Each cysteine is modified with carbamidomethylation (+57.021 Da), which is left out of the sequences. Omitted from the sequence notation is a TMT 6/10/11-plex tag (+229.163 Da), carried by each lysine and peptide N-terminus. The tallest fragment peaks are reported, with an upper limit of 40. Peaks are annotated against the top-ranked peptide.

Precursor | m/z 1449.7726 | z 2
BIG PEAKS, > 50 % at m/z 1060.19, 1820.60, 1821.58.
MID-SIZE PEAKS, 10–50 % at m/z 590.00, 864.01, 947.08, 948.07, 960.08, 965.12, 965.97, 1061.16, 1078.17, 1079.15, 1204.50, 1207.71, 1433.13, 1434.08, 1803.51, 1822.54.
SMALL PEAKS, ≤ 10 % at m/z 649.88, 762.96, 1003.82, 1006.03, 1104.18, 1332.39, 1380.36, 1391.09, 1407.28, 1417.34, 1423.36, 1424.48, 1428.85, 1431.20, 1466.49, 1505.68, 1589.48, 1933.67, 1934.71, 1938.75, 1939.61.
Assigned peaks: 590.00 [y3 +TLK], 960.08 [y7], 1104.18 [y9 +GS], 1466.49 [y12 +SFQ], 1820.60 [y15 +PEQ], 1933.67 [y16 +I], 649.88 [b3 +SFW], 762.96 [b4 +L], 864.01 [b5 +T], 965.12 [b6 +T], 1078.17 [b7 +I], 1938.75 [b15], 1803.51 [y15-NH3], 947.08 [b6-H2O], 1060.19 [b7-H2O], 948.07 [b6-H2O 13C], 1061.16 [b7-H2O 13C], 1079.15 [b7 13C], 1821.58 [y15 13C], 1934.71 [y16 13C], 1939.61 [b15 13C]
Putative peptide: SFWLTTIPEQSFQGSPSADTLK
Certainty: highly likely
Other possibilities: none in contention
Calculated mass: 2897.5217 Da
Mass error: +3.1 ppm
Explained intensity: 70%
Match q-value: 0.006
Protein: Collagen alpha-2(IV) chain (COL4A2, P08572)
Protein positions: 1673-1694
Taxon: Homo sapiens
Observed mass: 2897.531 Da
Order not fixed by the main ion series: S1-W3, P8-Q10, S11-Q13, G14-S15, P16-D19, T20-K22

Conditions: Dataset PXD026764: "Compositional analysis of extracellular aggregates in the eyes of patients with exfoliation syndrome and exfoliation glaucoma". Sample species: Homo sapiens. The sample: material: lens capsule; fraction: 35% acetonitrile elution step. Proteolysis: trypsin. Acquisition details: instrument Orbitrap Fusion, fragmentation CID. Low-resolution MS/MS; allow 0.5 m/z on fragment masses.